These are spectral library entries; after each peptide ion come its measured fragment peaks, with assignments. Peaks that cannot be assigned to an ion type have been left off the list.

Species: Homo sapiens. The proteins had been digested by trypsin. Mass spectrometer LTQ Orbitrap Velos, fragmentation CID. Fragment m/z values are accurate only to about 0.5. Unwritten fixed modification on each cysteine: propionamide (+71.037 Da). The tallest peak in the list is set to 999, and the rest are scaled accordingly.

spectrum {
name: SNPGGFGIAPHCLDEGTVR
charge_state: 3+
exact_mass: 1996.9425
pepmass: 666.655
# Peak m/z	Relative	label
1100.61	224	y9
812.53	708	b16(2+)
789.49	215	y7
676.38	844	y6
605.29	999	b12(2+)
551.22	325	y9(2+)
518.19	257	b11(2+)
}
ID confidence: 98%